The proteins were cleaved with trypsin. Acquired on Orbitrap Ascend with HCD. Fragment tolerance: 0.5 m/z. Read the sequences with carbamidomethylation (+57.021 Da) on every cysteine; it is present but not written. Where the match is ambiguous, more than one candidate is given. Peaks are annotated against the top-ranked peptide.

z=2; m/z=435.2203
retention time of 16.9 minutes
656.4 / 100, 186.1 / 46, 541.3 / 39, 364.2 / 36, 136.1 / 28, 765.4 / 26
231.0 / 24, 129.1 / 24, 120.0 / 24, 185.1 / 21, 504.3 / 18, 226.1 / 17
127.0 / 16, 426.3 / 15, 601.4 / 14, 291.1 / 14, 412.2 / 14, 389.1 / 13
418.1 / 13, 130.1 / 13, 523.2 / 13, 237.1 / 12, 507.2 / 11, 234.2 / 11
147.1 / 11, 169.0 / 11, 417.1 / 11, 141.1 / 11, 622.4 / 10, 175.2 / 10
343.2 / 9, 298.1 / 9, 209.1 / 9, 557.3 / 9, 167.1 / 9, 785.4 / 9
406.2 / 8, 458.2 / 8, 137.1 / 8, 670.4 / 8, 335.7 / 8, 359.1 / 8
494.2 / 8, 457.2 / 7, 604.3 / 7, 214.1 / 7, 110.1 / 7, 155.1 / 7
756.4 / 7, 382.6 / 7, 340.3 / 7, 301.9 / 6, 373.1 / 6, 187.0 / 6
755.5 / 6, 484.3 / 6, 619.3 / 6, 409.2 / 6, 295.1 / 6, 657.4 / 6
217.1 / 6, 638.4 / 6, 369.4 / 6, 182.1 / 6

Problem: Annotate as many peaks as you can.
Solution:
| m/z | ion |
|---|---|
| 185.1 | y_1+ |
| 298.1 | y_2+ |
| 412.2 | y_3+ |
| 541.3 | y_4+ |
| 656.4 | y_5+ |
| 755.5 | y_6+ |
| 214.1 | b_2+ |
| 458.2 | b_4+ |
| 167.1 | y_1-H2O+ |
| 638.4 | y_5-H2O+ |
| 186.1 | a_2+ |
| 426.3 | parent-H2O++ |

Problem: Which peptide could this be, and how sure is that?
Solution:
1) NVDENIR(+10.01), 99%

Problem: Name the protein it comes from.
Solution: Pinin (PNN, Q9H307), residues 21 to 27.

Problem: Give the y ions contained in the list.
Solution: y1, y2, y3, y4, y5 and y6.

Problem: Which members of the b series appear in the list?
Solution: b2 and b4.

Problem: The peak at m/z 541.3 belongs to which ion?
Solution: Peak at m/z 541.3, assigned y_4+: the last 4 residues (ENIR), charge 1+.